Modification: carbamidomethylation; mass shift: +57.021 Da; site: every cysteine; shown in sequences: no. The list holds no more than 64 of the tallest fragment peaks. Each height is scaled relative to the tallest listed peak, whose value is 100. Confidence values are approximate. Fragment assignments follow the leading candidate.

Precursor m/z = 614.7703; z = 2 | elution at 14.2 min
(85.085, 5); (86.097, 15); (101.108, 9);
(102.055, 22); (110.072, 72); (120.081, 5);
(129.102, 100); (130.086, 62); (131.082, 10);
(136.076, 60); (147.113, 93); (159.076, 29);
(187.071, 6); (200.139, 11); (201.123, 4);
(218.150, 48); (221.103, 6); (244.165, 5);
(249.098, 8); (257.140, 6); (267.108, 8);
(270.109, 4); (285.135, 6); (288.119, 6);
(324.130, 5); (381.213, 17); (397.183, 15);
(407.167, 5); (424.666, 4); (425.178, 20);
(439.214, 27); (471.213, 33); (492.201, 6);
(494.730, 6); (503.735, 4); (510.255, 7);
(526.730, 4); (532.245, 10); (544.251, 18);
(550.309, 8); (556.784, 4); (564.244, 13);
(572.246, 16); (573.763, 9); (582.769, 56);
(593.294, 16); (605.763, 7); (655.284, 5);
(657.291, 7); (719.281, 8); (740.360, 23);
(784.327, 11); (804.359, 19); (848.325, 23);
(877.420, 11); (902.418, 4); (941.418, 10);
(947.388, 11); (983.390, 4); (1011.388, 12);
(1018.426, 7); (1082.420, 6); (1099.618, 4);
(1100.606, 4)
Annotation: 129.102 = y1-18, 147.113 = y1, 110.072 = imm(H), 130.086 = y1-17, 136.076 = imm(Y), 582.769 = precursor-64^2, 218.150 = y2, 471.213 = y7^2, 159.076 = b2, 439.214 = y7-64^2, 848.325 = b7, 740.360 = y6-64, 102.055 = imm(E), 425.178 = b4, 804.359 = y6, 544.251 = a5, 381.213 = y3, 572.246 = b5, 593.294 = y5-64, 397.183 = a4, 564.244 = y9^2, 1011.388 = b8, 947.388 = b8-64, 784.327 = b7-64, 200.139 = y2-18, 877.420 = y7-64, 532.245 = y9-64^2, 131.082 = a2, 941.418 = y7, 101.108 = imm(K), 719.281 = b6, 267.108 = int(EH), 249.098 = int(EH-18), 657.291 = y5, 605.763 = precursor-18^2, 510.255 = y4, 1018.426 = b9-64, 285.135 = int(HF), 1082.420 = b9, 257.140 = int(HF-28), 187.071 = int(GE), 288.119 = b3, 120.081 = imm(F), 324.130 = int(GEH), 407.167 = b4-18, 655.284 = b6-64, 270.109 = b3-18, 424.666 = b7^2, 526.730 = y8-18^2, 201.123 = y2-17, 983.390 = a8
What it could be:
#1 TGEHFM[Oxidation]EYAK - 99%
Modifications: oxidation on M6
Elemental formula: C54H77N13O18S
Error: +2.5 ppm
Species: Acetivibrio thermocellus
Observed mass: 1227.526 Da

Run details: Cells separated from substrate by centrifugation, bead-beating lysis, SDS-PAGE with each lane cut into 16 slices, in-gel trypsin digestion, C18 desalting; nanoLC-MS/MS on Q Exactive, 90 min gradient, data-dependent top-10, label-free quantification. The sample: organism: SEM1b microbial consortium (Ruminiclostridium thermocellum, Coprothermobacter proteolyticus, Methanothermobacter thermautotrophicus and others); material: cells from culture; medium: spruce cellulose medium; time: 23 h. Proteolysis was carried out with trypsin. Instrument used: Q Exactive. Fragmentation used: HCD.